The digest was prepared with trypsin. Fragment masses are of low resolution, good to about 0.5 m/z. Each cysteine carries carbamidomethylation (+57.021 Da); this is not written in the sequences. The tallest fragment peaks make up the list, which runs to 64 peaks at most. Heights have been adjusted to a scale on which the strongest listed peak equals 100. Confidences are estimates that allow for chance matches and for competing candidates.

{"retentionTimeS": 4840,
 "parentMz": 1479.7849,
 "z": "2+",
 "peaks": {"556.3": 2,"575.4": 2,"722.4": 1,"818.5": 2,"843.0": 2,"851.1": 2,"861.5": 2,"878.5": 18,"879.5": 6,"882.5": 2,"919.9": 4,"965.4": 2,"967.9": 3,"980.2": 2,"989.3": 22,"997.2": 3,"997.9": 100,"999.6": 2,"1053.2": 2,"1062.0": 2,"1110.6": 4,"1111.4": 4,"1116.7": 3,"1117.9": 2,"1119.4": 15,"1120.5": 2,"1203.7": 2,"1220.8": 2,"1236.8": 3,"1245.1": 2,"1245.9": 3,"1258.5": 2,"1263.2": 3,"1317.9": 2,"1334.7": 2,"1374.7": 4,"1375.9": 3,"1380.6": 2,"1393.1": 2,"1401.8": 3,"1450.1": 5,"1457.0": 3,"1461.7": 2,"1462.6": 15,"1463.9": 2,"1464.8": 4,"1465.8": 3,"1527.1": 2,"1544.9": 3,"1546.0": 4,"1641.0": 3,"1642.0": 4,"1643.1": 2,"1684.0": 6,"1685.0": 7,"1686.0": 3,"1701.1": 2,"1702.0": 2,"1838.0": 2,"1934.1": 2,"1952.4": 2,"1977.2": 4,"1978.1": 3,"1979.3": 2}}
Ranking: {"SLFSSAENEPPVPLVGNWRPPQPVKGR": "90%"}
Modifications: none; Formula: C134H208N38O38; Monoisotopic mass: 2957.5512 Da; Precursor error: +1.4 ppm; Matched intensity: 60%; Backbone bonds with an ion: 7 of 26; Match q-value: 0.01; Precursor neutral mass: 2957.555 Da; Order not shown by the fragments: S1-E7, N8-E9, P10-V12, P13-G16, W18-R19, P20-Q22, P23-R27
Peak identities: {"556.3": "y5", "878.5": "y8", "1220.8": "y10", "1334.7": "y11", "997.9": "y18^2", "1119.4": "y20^2", "1258.5": "b12", "1374.7": "y12-NH3", "1684.0": "y15-NH3", "1977.2": "y18-NH3", "989.3": "y18-NH3^2", "575.4": "b6-H2O", "879.5": "y8+i", "1375.9": "y12-NH3+i", "1685.0": "y15-NH3+i", "1978.1": "y18-NH3+i"}